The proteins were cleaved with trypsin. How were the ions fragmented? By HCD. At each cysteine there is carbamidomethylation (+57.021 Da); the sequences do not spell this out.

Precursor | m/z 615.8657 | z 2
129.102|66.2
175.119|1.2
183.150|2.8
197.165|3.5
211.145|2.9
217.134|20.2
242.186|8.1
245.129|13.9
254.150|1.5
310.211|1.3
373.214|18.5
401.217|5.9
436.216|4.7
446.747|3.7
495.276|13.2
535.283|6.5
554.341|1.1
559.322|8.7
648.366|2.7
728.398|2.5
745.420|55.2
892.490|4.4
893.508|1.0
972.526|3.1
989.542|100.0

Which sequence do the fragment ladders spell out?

Precursor at m/z 615.8657 and 2+, hence neutral mass 1229.717 Da.

y ions in order from the C-terminus, measured from water plus a proton (19.018):
y1 175.119: +156.101 = R
y 436.216: +261.097 = a gap (could be C(+57.02) + T, or F + N, or M(+15.99) + N, in either order)
y 535.283: +99.067 = V
y 648.366: +113.083 = L/I
y 745.420: +97.054 = P
y 892.490: +147.070 = F
y 989.542: +97.052 = P
Gap from the last y ion to MH+: 241.18 = a gap (could be K + L/I, in either order)

These steps get as far as <241.18>PFPLV<261.097>R, leaving the gaps open. Each L may be isoleucine.

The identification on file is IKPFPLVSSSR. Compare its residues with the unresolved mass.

IK accounts for the 241.18 gap (calc. 241.179).
SSS accounts for the 261.097 gap (calc. 261.096).
The peptide's calculated mass is 1229.713 Da.

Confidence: confident
Identified fragments: 989.542 y9 | 745.420 y7 | 217.134 internal PF-28 | 373.214 y7^2 | 245.129 internal PF | 495.276 y9^2 | 559.322 y10^2 | 242.186 b2 | 535.283 y5 | 436.216 y4 | 892.490 y8 | 446.747 y8^2 | 211.145 internal PL | 183.150 internal PL-28 | 648.366 y6 | 728.398 y7-17 | 310.211 internal PLV | 175.119 y1